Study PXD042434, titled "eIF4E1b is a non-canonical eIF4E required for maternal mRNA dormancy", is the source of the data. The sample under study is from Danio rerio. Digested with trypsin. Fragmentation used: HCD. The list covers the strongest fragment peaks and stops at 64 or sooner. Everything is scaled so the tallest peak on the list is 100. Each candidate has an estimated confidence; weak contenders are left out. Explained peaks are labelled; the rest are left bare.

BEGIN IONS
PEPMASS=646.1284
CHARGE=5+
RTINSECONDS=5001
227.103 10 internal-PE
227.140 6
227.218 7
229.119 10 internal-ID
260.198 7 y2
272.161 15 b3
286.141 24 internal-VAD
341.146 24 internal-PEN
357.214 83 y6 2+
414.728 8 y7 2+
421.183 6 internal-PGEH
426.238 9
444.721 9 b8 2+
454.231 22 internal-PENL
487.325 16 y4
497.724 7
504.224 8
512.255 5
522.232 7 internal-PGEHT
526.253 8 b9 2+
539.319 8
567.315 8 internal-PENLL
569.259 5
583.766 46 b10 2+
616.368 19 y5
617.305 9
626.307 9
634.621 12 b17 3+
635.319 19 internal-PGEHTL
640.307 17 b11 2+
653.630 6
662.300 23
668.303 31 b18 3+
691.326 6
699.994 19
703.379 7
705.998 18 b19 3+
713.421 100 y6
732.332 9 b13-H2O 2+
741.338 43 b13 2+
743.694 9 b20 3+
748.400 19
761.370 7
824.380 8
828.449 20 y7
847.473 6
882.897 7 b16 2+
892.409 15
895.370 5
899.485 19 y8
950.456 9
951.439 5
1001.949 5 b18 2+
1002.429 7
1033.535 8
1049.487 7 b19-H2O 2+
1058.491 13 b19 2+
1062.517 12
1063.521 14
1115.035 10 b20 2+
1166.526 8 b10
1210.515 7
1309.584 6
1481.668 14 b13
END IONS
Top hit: TAVIDHHNYDISDPGEHTLIVADPENLLK
Confidence: 0.99
Lower-ranked matches: nothing close
Formula: C142H220N38O48 | Error: +3.5 ppm | Matched intensity: 72% | Backbone bonds with an ion: 17 of 28 | From protein: Dolichyl-diphosphooligosaccharide--protein glycosyltransferase 48 kDa subunit (ddost, Q6NYS8) | Observed mass: 3225.606 Da | Order not fixed by the main ion series: T1-V3, I4-N8, S12-D13, P14-E16, N26-L27, L28-K29